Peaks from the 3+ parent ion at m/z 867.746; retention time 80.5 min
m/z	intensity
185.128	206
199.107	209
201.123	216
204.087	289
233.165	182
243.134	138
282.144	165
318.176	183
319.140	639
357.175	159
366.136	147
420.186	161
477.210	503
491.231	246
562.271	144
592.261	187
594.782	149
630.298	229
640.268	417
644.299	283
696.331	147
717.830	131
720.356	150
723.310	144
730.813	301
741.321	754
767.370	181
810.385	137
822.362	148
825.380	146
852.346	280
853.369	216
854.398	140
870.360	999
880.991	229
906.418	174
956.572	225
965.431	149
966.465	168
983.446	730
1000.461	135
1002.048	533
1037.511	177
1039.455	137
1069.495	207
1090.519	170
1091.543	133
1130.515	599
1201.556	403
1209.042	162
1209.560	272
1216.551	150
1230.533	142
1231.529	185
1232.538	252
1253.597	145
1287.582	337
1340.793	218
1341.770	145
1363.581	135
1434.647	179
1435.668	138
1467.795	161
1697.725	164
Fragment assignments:
  185.128 b2
  199.107 internal PT
  243.134 internal LE
  319.140 y2
  420.186 y3
  477.210 y4
  592.261 internal PTTYE
  640.268 y5
  720.356 internal PTTYEK
  723.310 y6-18
  741.321 y6
  852.346 y7-18
  870.360 y7
  965.431 y8-18
  983.446 y8
  1130.515 y9
  1201.556 y10
  1209.042 y20^2+
  1253.597 b11
  1697.725 y14
Peptide call: ALPTTYEKGEYFAFLETYGTHY
Confidence: very high
Chemical formula: C124H169N25O37; Theoretical neutral mass: 2600.2111 Da; Matched intensity: 46%; Cleavages seen: 12 of 21; From protein: Complement component C9 (C9, P02748); Protein's organism: Homo sapiens; Residues the ladder does not order: A1-L2, P3-K8, G9-Y11, H21-Y22

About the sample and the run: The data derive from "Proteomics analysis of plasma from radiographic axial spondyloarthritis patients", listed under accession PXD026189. In terms of species, the sample is from Homo sapiens. Recorded for this sample: material: depleted plasma; treatment: adalimumab; clinical group: axial spondyloarthritis, non-responder. The protease used was trypsin. Acquired on Q Exactive HF.